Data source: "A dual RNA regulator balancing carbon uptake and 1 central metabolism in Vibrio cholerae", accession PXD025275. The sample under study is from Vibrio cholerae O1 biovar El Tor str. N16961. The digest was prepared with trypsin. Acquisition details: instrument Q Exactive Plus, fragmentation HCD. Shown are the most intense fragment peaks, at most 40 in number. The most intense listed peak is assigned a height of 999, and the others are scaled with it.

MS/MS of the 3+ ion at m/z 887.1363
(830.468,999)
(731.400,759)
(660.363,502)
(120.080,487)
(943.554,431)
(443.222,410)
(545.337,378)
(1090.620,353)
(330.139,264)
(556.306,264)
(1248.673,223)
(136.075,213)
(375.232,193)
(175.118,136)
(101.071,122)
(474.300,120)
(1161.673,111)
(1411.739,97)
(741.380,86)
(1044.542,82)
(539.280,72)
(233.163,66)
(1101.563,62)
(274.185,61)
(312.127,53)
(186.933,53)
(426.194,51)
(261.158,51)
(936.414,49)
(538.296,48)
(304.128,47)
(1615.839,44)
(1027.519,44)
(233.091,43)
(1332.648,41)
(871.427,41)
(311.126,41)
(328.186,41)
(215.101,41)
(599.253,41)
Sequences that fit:
* NSQLIGQFGVGFYSAFIVADAVTVR (confident, 99%)
Mods: none | Share of listed intensity explained: 90% | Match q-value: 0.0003 | From protein: Chaperone protein HtpG (htpG, P22359) | Protein positions: 121-145 | Organism: Vibrio cholerae | Measured neutral mass: 2658.387 Da
What each peak is: 101.07 immonium Q, 120.08 immonium F, 136.08 immonium Y, 175.12 y1, 233.16 internal FI-CO, 261.16 internal FI, 274.19 y2, 312.13 b3-H2O, 330.14 b3, 375.23 y3, 426.19 b4-NH3, 443.22 b4, 474.30 y4, 538.30 b5-H2O, 539.28 b5-NH3, 545.34 y5, 556.31 b5, 660.36 y6, 731.40 y7, 741.38 b7, 830.47 y8, 871.43 b8-NH3, 943.55 y9, 1027.52 b10-NH3, 1044.54 b10, 1090.62 y10, 1101.56 b11, 1411.74 y13, 1615.84 y15